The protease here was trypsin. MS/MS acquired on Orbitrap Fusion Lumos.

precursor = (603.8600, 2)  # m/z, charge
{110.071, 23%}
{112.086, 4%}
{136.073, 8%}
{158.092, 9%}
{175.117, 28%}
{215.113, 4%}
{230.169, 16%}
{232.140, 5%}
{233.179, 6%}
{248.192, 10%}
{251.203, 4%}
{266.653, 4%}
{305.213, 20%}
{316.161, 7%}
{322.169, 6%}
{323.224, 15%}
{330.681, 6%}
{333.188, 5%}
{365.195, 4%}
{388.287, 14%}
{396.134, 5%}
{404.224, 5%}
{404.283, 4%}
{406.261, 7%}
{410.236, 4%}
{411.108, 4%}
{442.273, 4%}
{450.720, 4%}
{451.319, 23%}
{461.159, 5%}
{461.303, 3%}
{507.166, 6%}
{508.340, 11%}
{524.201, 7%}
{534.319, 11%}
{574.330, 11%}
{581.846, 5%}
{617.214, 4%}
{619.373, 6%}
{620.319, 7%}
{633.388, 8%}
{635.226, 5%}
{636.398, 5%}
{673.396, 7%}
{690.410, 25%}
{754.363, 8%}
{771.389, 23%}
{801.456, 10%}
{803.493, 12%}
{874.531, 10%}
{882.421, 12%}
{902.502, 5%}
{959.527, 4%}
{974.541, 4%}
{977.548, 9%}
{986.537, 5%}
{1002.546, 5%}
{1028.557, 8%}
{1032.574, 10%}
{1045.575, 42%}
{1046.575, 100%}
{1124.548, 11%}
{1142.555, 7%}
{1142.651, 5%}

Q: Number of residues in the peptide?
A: 9 residues.

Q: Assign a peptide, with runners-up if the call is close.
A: [TMTpro]-TQVGLATGR
Assignment confidence: near certain

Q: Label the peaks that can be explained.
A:
R-NH3 immonium 112.086
y(1)-NH3 158.092
y(1) 175.117
y(2)-NH3 215.113
y(2) 232.140
cleaved tag 305.213
y(3)-NH3 316.161
y(3) 333.188
y(4) 404.224
b(1) 406.261
b(2) 534.319
y(6) 574.330
b(3) 633.388
y(7) 673.396
b(4) 690.410
y(8) 801.456
b(5) 803.493
b(6) 874.531